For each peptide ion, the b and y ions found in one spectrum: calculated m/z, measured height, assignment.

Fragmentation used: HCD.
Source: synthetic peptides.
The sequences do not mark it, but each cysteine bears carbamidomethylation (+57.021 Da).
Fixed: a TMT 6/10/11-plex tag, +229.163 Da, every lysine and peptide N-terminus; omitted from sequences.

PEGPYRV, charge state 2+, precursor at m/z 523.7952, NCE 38
118.086 60 y1
274.187 50 y2
456.266 649 b2
465.256 360 b6^2
513.287 999 b3
534.303 80 y4
591.325 649 y5
610.340 50 b4
720.367 70 y6
773.403 380 b5

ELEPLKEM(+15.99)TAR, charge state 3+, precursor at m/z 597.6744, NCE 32
175.119 549 y1
246.156 200 y2
347.204 60 y3
359.213 260 b1
472.297 130 b2
490.773 30 y6^2
494.239 110 y4
584.871 519 b6^2
595.842 719 y8^2
601.339 999 b3
623.282 40 y5
649.392 809 b7^2
660.363 60 y9^2
716.905 140 y10^2
722.910 180 b8^2
773.434 200 b9^2
808.952 400 b10^2
811.476 60 b5

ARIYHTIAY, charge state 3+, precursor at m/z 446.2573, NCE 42
182.081 809 y1
229.158 290 b2^2
253.118 140 y2
285.700 100 b3^2
301.207 60 b1
367.232 390 b4^2
435.761 999 b5^2
457.308 120 b2
486.285 110 b6^2
542.827 40 b7^2
570.393 60 b3
578.345 10 b8^2
733.456 320 b4
870.515 50 b5
971.562 20 b6

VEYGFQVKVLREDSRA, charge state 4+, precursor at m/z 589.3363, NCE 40
245.124 10 y6^3
246.156 20 y2
329.239 140 b1
333.188 999 y3
367.183 10 y6^2
423.725 10 y7^2
448.215 50 y4
458.281 350 b2
473.259 10 y8^2
577.258 70 y5
578.667 20 y13^3
593.362 70 b11^3
621.345 120 b3
633.021 70 y14^3
636.377 20 b12^3
651.888 30 y9^2
674.719 549 b13^3
676.035 110 y15^3
678.366 539 b4
701.422 50 y10^2
703.730 70 b14^3
705.413 120 b8^2
754.948 30 b9^2
765.452 30 y11^2
811.490 30 b10^2
825.434 170 b5
867.497 40 y13^2
949.028 40 y14^2
953.493 70 b6
1013.550 60 y15^2
1052.561 30 b7

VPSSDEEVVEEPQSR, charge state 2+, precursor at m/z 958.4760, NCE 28
175.119 41 y1
329.239 999 b1
487.262 306 y4
616.305 122 y5
715.382 102 b5
745.348 41 y6
794.360 61 y14^2
844.416 61 y7
943.484 61 y8
973.468 41 b7
1072.527 61 y9
1201.570 61 y10
1300.647 41 b10
1429.690 41 b11
1587.713 184 y14

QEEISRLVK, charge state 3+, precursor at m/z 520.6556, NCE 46
358.229 370 b1
372.768 30 y4^2
376.276 809 y1
416.284 40 y5^2
472.826 100 y6^2
475.344 519 y2
486.769 190 b6^2
487.271 689 b2
537.348 70 y7^2
543.311 30 b7^2
588.428 340 y3
592.845 30 b8^2
616.314 999 b3
729.398 250 b4
816.430 140 b5
1202.731 40 y8

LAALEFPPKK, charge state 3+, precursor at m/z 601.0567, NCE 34
343.254 160 b1
376.276 80 y1
414.291 110 b2
415.797 40 y3^2
464.323 999 y4^2
485.328 140 b3
537.857 310 y5^2
598.413 140 b4
602.379 100 y6^2
658.921 100 y7^2
694.439 120 y8^2
713.447 40 b9^2
727.455 350 b5
729.958 190 y9^2
733.534 20 y2
830.586 100 y3
874.524 190 b6
927.639 160 y4
1074.708 20 y5
1203.750 10 y6

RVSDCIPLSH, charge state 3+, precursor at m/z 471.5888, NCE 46
156.077 619 y1
193.639 30 b1^2
243.109 140 y2
286.690 30 b3^2
344.203 999 b4^2
386.271 40 b1
424.218 310 b5^2
453.246 10 y4
480.760 20 b6^2
529.287 20 b7^2
572.372 30 b3
687.399 350 b4
847.429 90 b5
960.513 20 b6

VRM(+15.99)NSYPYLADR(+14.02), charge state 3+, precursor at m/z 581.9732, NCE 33
189.135 999 y1
243.174 70 b2^2
304.162 30 y2
316.691 30 b3^2
329.239 20 b1
373.713 50 b4^2
374.703 360 y6^2
375.199 240 y3
417.229 130 b5^2
456.235 20 y7^2
488.283 180 y4
498.760 270 b6^2
547.287 60 b7^2
628.818 120 b8^2
651.346 190 y5
685.360 90 b9^2
708.340 20 y11^2
720.879 50 b10^2
748.399 759 y6
778.392 290 b11^2
911.462 80 y7
996.513 40 b6
998.494 30 y8
1112.537 40 y9

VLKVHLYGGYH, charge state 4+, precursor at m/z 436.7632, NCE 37
156.077 509 y1
319.140 60 y2
329.239 60 b1
345.908 100 b5^3
376.162 40 y3
383.602 20 b6^3
400.294 619 b3^2
423.698 10 y7^2
433.183 180 y4
437.957 10 b7^3
442.323 30 b2
449.828 999 b4^2
456.964 20 b8^3
475.971 20 b9^3
518.358 539 b5^2
574.900 50 b6^2
596.246 170 y5
684.942 10 b8^2
709.330 30 y6
713.453 30 b9^2
799.581 10 b3

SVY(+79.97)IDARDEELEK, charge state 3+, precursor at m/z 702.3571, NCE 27
317.202 10 b1
376.276 30 y1
505.318 20 y2
557.778 40 b7^2
574.311 20 y7^2
609.830 999 y8^2
615.292 50 b8^2
618.402 30 y3
679.813 40 b9^2
744.334 20 b10^2
747.445 20 y4
865.398 10 b12^2
876.488 10 y5
887.411 220 b5

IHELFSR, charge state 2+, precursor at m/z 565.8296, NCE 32
175.119 839 y1
262.151 100 y2
343.254 869 b1
361.724 549 b4^2
394.706 220 y6^2
409.219 80 y3
435.258 160 b5^2
478.774 110 b6^2
480.313 290 b2
522.303 639 y4
609.356 709 b3
651.346 240 y5
722.440 450 b4
788.405 999 y6
869.508 260 b5
956.540 210 b6

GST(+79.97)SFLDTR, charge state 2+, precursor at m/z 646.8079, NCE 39
175.119 110 y1
276.167 999 y2
287.192 50 b1
374.224 30 b2
391.194 20 y3
738.378 30 y6
1017.449 10 b7

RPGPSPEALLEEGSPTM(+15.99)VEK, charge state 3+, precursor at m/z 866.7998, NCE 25
376.276 166 y1
386.271 83 b1
475.265 833 y6^2
475.766 416 b7^2
505.318 333 y2
518.781 166 y7^2
567.827 250 b9^2
604.387 166 y3
624.369 333 b10^2
688.890 416 b11^2
751.422 83 y4
753.412 583 b12^2
781.922 333 b13^2
825.438 999 b14^2
852.470 83 y5
924.489 83 b16^2
949.523 500 y6
950.526 250 b7
998.006 83 b17^2
1047.541 83 b18^2
1093.576 166 y8
1222.619 166 y9
1649.870 166 b14